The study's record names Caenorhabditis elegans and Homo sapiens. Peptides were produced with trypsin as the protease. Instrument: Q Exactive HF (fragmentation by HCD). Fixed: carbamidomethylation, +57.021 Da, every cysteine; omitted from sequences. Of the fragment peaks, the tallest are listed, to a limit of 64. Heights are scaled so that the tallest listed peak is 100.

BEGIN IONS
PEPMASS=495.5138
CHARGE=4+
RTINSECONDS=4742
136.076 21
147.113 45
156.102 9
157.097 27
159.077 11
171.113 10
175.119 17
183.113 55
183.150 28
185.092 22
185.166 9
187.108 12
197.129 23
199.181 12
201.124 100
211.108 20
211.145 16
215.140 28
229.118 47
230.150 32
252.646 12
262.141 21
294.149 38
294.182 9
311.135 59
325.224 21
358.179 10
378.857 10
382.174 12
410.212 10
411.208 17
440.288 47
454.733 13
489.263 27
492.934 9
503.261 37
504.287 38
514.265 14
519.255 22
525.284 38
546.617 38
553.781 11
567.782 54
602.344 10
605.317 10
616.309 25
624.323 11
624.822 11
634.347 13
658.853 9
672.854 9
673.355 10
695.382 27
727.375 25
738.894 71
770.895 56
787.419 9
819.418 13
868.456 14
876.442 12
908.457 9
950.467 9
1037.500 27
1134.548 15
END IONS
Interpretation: EVLPSGELRVEHEPIM(ox)K
Chance of being right: 99%
PTMs: oxidation on M16 | Molecular formula: C86H143N23O28S | Mass error: +3.4 ppm | Explained intensity: 47% | Bond coverage: 8 of 16 | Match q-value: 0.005 | Protein match: Mitochondrial import inner membrane translocase subunit Tim21 (CELE_F32A11.1, O62198) | Location: 89-105 | Neutral mass: 1978.026 Da | Order taken from the database: E1-V2, G6-E7, L8-E13, P14-I15
Marked peaks: 201.124 a2, 738.894 y13-64^2+, 770.895 y13^2+, 440.288 y4-64, 229.118 b2, 147.113 y1, 294.149 y2, 546.617 y14^3+, 504.287 y4, 230.150 y2-64, 695.382 y12-64^2+, 616.309 y5-17, 727.375 y12^2+, 211.108 b2-18, 514.265 y13^3+, 634.347 y10^2+, 819.418 y14^2+, 252.646 y4^2+, 602.344 y10-64^2+, 410.212 y14^4+, 358.179 internal PIM(ox), 787.419 y14-64^2+, 908.457 b16-17^2+